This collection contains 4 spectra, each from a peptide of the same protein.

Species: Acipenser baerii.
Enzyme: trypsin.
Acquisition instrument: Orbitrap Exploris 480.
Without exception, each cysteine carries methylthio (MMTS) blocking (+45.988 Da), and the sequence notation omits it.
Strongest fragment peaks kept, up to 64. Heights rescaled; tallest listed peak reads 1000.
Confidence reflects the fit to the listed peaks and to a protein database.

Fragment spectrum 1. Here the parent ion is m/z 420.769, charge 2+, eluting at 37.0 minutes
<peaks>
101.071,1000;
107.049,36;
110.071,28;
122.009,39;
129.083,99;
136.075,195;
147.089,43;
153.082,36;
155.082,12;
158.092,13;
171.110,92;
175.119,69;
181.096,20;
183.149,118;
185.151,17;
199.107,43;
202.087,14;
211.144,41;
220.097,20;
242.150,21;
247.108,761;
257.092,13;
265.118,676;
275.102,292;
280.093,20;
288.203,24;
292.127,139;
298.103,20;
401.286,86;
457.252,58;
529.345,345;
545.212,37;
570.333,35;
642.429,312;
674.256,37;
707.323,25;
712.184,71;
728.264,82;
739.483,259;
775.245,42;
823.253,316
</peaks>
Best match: TPIQLIR
Match probability: 0.99
Fragment assignments: 175.119 = y1 | 288.203 = y2 | 401.286 = y3 | 529.345 = y4 | 642.429 = y5 | 739.483 = y6 | 199.107 = b2 | 158.092 = y1-NH3 | 181.096 = b2-H2O | 171.110 = a2 | 101.071 = Q immonium

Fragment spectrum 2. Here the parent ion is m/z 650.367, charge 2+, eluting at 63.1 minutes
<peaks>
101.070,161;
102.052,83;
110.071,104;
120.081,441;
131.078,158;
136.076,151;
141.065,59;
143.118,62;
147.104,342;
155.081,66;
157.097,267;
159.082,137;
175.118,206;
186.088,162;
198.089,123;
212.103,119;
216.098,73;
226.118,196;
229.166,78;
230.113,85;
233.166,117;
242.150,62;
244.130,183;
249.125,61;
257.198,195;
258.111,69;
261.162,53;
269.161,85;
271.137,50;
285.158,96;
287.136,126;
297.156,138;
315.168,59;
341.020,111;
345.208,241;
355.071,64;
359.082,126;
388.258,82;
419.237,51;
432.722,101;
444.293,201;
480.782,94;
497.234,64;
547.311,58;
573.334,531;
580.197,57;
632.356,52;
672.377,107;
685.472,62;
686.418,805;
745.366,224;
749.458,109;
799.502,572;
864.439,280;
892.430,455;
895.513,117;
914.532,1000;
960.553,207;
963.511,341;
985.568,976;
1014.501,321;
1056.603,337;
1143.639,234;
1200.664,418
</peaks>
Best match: VGSAADLLEVGLR
Match probability: 0.99
Fragment assignments: 175.118 = y1 | 444.293 = y4 | 573.334 = y5 | 686.418 = y6 | 799.502 = y7 | 914.532 = y8 | 985.568 = y9 | 1056.603 = y10 | 1143.639 = y11 | 1200.664 = y12 | 157.097 = b2 | 244.130 = b3 | 315.168 = b4 | 226.118 = b3-H2O | 297.156 = b4-H2O | 198.089 = int(GSA-H2O) | 212.103 = int(SAA-H2O) | 216.098 = int(GSA) | 230.113 = int(SAA) | 287.136 = int(GSAA)

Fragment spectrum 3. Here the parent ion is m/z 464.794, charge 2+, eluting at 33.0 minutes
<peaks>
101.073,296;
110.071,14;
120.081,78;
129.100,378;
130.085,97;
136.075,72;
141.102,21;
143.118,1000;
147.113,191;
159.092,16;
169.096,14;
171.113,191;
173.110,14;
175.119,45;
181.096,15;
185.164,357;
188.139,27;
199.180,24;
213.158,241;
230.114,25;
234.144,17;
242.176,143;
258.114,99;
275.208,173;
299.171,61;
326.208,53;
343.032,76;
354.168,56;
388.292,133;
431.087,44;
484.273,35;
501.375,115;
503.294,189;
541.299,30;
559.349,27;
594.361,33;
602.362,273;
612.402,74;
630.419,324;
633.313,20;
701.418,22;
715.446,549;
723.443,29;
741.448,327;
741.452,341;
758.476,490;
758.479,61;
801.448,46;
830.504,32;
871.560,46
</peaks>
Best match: GLQEILKK
Match probability: 0.99
Fragment assignments: 147.113 = y1 | 275.208 = y2 | 388.292 = y3 | 501.375 = y4 | 630.419 = y5 | 758.476 = y6 | 871.560 = y7 | 171.113 = b2 | 299.171 = b3 | 541.299 = b5 | 130.085 = y1-NH3 | 612.402 = y5-H2O | 741.452 = y6-NH3 | 143.118 = a2 | 484.273 = int(LQEI)

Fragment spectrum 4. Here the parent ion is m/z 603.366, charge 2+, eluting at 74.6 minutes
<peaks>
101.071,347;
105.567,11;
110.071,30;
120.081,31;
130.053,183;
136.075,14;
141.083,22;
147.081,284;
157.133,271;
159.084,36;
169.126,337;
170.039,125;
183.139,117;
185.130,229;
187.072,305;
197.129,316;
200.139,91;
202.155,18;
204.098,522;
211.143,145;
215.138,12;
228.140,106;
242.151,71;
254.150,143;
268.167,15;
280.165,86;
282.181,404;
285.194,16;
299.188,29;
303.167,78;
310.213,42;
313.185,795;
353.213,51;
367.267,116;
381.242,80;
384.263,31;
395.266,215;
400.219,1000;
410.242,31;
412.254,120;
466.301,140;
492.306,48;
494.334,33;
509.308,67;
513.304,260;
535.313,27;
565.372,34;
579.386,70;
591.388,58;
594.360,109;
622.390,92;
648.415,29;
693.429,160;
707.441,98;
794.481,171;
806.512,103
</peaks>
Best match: AIQVPLALPVGQ
Match probability: 0.99
Fragment assignments: 204.098 = y2 | 303.167 = y3 | 400.219 = y4 | 513.304 = y5 | 794.481 = y8 | 185.130 = b2 | 313.185 = b3 | 412.254 = b4 | 509.308 = b5 | 622.390 = b6 | 693.429 = b7 | 806.512 = b8 | 187.072 = y2-NH3 | 157.133 = a2 | 285.194 = a3 | 384.263 = a4 | 594.360 = precursor-H2O^2 | 197.129 = int(VP) | 211.143 = int(PL) | 242.151 = int(IQ) | 254.150 = int(PVG) | 282.181 = int(PLA) | 310.213 = int(VPL) | 395.266 = int(PLAL) | 591.388 = int(PLALPV) | 101.071 = Q immonium

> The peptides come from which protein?
Vitellogenin (EOD39_12989, A0A662YPP2, Acipenser ruthenus).